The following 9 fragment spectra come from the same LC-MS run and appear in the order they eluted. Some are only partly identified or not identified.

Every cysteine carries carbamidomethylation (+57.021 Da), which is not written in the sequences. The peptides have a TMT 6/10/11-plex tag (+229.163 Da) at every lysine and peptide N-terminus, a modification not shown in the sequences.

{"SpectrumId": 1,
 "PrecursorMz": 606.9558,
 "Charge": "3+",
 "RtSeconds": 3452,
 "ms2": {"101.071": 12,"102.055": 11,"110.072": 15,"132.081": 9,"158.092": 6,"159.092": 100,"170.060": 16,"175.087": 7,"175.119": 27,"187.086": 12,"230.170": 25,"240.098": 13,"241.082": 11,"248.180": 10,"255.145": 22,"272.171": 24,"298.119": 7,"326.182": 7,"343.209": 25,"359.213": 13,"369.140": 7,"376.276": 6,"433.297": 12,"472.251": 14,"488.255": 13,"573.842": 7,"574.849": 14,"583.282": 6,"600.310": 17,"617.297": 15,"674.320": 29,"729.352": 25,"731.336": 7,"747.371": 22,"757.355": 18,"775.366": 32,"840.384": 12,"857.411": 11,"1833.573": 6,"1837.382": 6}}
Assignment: EEEGTWQEQEAPR via the M+1 peak (99%)
Peaks accounted for: y1 (175.119), y2 (272.171), y3 (343.209), y4 (472.251), y5 (600.310), y6 (729.352), y7 (857.411), b1 (359.213), b2 (488.255), b3 (617.297), b4 (674.320), b5 (775.366), y1-17 (158.092), y2-17 (255.145), y3-17 (326.182), y5-17 (583.282), y7-17 (840.384), b5-18 (757.355), a5 (747.371), Imm-Q (101.071), Imm-E (102.055), Imm-W (159.092), whole tag (230.170)

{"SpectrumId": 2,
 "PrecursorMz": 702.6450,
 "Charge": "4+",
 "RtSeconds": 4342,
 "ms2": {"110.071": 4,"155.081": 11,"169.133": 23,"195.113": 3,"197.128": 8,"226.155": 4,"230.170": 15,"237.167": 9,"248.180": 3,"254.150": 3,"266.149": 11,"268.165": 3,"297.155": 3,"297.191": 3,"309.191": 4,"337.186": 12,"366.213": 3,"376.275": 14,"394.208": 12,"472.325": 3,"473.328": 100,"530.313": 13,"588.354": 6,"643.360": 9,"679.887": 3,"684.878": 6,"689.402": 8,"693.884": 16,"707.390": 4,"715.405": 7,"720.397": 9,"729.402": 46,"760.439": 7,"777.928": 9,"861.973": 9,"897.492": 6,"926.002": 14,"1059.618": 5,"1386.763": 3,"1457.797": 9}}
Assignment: NQTKEPETAPPAAGPVATDPK via the M+1 peak (99%)
Peaks accounted for: y1 (376.275), y2 (473.328), y2^2 (237.167), y3 (588.354), y4 (689.402), y5 (760.439), b5 (1059.618), b5^2 (530.313), b7^2 (643.360), b8 (1386.763), b8^2 (693.884), b9 (1457.797), b9^2 (729.402), b10^2 (777.928), b12^2 (861.973), b13^2 (897.492), b14^2 (926.002), b8-18^2 (684.878), b9-18^2 (720.397), internal-GP (155.081), internal-PV-28 (169.133), internal-PP (195.113), internal-PV (197.128), internal-GPV (254.150), internal-APP (266.149), internal-PVA (268.165), internal-PAAG (297.155), internal-APPA (337.186), internal-PPAAG (394.208), whole tag (230.170)

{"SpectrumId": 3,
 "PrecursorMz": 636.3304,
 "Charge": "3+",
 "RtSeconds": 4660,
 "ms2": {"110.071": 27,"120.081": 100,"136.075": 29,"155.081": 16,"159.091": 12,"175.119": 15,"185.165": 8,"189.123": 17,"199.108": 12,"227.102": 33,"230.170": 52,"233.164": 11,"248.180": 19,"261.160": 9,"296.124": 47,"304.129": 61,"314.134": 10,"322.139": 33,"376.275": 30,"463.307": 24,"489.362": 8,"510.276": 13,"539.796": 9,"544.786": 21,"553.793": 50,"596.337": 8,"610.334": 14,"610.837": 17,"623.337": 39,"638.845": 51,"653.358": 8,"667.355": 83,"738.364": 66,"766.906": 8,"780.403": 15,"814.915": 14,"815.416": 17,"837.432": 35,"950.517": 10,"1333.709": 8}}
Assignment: RYASGPSASLGGPESAVA via the M+1 peak (80%) or other (20%)
Peaks accounted for: y2 (189.123), b8^2 (510.276), b9^2 (553.793), b10^2 (610.334), b11^2 (638.845), b12 (1333.709), b12^2 (667.355), b14^2 (780.403), b9-18^2 (544.786), b15-18^2 (814.915), internal-PES-18 (296.124), internal-YAS-18 (304.129), internal-PES (314.134), internal-YAS (322.139), Imm-Y (136.075), whole tag (230.170), b10^2+i (610.837), b15-18^2+i (815.416)

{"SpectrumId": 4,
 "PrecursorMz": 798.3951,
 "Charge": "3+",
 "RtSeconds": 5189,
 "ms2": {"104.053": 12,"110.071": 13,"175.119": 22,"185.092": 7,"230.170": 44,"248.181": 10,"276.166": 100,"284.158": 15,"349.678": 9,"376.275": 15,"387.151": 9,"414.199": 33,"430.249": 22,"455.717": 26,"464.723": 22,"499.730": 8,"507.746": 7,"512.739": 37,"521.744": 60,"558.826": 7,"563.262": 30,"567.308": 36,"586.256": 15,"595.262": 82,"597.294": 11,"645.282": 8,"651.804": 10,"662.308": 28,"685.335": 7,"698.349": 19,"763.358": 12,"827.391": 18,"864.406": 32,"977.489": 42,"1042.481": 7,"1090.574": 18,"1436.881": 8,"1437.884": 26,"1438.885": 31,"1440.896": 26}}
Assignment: AEHMETNM(ox)LILTTPSSDTR via the M+1 peak (99%)
Peaks accounted for: y1 (175.119), y2 (276.166), y6 (662.308), y7 (763.358), y8 (864.406), y9 (977.489), y10 (1090.574), b2 (430.249), b3 (567.308), b3^2 (284.158), b4 (698.349), b4^2 (349.678), b5 (827.391), b5^2 (414.199), b6^2 (464.723), b7 (1042.481), b7^2 (521.744), b8^2 (595.262), b9^2 (651.804), y6-17 (645.282), b6-18^2 (455.717), b7-18^2 (512.739), b8-18^2 (586.256), internal-PS (185.092), internal-PSSD (387.151), Imm-M (104.053), Imm-H (110.071), whole tag (230.170)

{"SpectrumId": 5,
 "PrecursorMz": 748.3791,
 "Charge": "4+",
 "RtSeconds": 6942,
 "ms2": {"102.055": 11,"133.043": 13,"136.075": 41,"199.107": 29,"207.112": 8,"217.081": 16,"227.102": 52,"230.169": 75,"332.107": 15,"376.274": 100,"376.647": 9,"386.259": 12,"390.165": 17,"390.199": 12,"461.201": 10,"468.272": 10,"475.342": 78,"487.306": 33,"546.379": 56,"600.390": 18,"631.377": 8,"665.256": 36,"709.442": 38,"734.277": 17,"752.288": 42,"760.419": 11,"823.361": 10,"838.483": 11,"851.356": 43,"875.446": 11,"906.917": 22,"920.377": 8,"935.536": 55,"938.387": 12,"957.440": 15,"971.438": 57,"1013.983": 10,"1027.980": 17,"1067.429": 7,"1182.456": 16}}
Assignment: CCDSVSEDCIKELPEYAVK via the M+1 peak (99%)
Peaks accounted for: y1 (376.274), y2 (475.342), y3 (546.379), y4 (709.442), y5 (838.483), y6 (935.536), y6^2 (468.272), b1 (390.199), b3 (665.256), b4 (752.288), b5 (851.356), b6 (938.387), b7 (1067.429), b8 (1182.456), b11^2 (906.917), b12^2 (971.438), b13^2 (1027.980), b4-18 (734.277), b6-18 (920.377), a5 (823.361), internal-PE-28 (199.107), internal-SE (217.081), internal-PE (227.102), internal-SED (332.107), internal-PEY (390.165), internal-PEYA (461.201), internal-KE (487.306), internal-IKE (600.390), internal-CIK (631.377), internal-CIKE (760.419), Imm-E (102.055), Imm-C(cam) (133.043), Imm-Y (136.075), whole tag (230.169)

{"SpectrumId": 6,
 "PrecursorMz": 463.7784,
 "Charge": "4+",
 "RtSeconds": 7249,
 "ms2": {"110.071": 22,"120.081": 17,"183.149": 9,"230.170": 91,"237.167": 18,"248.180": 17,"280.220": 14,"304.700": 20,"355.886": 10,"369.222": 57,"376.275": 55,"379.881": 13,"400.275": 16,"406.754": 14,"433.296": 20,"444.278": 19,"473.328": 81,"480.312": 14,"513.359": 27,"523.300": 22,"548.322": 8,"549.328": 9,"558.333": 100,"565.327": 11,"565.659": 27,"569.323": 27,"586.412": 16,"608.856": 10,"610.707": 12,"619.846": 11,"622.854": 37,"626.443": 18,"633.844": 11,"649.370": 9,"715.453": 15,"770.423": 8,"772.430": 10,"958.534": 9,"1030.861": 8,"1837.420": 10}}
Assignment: KWNLDELPK + a sodium ion in place of a proton (+21.982 Da) (site open) (90%)
Peaks accounted for: y1 (376.275), y2 (473.328), y2^2 (237.167), y3 (586.412), y4^2 (369.222), b3^2 (444.278), b5^2 (558.333), b6^2 (633.844), b5-18^2 (549.328), whole tag (230.170)

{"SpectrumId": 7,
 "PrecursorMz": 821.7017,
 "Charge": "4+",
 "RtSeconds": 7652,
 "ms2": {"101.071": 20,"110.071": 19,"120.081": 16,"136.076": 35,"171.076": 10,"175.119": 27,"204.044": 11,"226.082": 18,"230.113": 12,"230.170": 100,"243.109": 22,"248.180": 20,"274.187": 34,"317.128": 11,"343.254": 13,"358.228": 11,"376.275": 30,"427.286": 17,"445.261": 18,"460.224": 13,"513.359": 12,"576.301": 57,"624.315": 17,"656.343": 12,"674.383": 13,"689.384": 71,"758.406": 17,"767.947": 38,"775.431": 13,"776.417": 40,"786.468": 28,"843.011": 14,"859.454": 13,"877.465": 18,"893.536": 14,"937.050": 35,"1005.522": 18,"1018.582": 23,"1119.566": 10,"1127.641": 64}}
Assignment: QSMLSTQNQYSTLSKPAALTGTLEVR via the M+1 peak (99%)
Peaks accounted for: y1 (175.119), y2 (274.187), y6 (674.383), y7 (775.431), y11 (1127.641), y13^2 (786.468), y14^2 (843.011), y15^2 (893.536), y16^2 (937.050), y17^2 (1018.582), b1 (358.228), b2 (445.261), b3 (576.301), b4 (689.384), b5 (776.417), b6 (877.465), b7 (1005.522), b8 (1119.566), b5-18 (758.406), b6-18 (859.454), internal-TQ (230.113), internal-QN (243.109), Imm-Q (101.071), Imm-Y (136.076), whole tag (230.170)

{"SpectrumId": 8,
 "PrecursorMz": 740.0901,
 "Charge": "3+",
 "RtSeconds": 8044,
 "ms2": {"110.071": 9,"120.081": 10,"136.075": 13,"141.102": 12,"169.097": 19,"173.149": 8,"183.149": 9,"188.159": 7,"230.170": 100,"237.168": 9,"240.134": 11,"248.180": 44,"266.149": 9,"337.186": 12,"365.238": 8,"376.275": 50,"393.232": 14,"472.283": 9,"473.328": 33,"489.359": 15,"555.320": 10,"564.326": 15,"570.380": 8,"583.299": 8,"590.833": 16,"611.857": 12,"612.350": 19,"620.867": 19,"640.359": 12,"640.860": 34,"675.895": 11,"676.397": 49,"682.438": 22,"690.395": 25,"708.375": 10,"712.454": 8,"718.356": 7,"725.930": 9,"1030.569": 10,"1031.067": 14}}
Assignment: YLSDKDFQCLIK via the M+1 peak (85%) or other (15%)
Peaks accounted for: y1 (376.275), y2 (489.359), b1 (393.232), b4 (708.375), b6^2 (590.833), a1 (365.238), Imm-F (120.081), Imm-Y (136.075), whole tag (230.170)

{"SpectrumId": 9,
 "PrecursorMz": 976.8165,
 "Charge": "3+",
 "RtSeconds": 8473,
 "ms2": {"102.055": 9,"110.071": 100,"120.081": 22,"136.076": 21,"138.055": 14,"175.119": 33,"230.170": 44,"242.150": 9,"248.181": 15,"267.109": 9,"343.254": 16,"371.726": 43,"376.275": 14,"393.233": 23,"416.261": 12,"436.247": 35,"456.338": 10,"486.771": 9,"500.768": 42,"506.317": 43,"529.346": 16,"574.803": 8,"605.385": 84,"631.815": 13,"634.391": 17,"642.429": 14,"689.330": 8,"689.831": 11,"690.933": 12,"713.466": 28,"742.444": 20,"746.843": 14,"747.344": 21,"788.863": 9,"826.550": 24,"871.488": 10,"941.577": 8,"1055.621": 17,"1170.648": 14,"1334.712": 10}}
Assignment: YIVHEEFDDDTYDNDIALLQLR via the M+2 peak (99%)
Peaks accounted for: y1 (175.119), y3 (416.261), y4 (529.346), y5 (642.429), y6 (713.466), y7 (826.550), y8 (941.577), y9 (1055.621), y10 (1170.648), b1 (393.233), b2 (506.317), b3 (605.385), b4 (742.444), b4^2 (371.726), b5 (871.488), b5^2 (436.247), b6^2 (500.768), b8^2 (631.815), b9^2 (689.330), b10^2 (746.843), internal-LQ (242.150), internal-HE (267.109), Imm-E (102.055), Imm-H (110.071), Imm-F (120.081), Imm-Y (136.076), whole tag (230.170), b9^2+i (689.831), b10^2+i (747.344)

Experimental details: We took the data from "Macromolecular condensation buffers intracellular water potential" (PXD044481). The sample analysed here came from Mus musculus. Conditions of this sample: material: primary lung fibroblasts; tmt channels: control, hypoosmotic, hyperosmotic, low temperature, high temperature (duplicates) mixed in one run. The protein sample was treated with trypsin for digestion. Mass spectrometer: Q Exactive. Fragmentation method: HCD.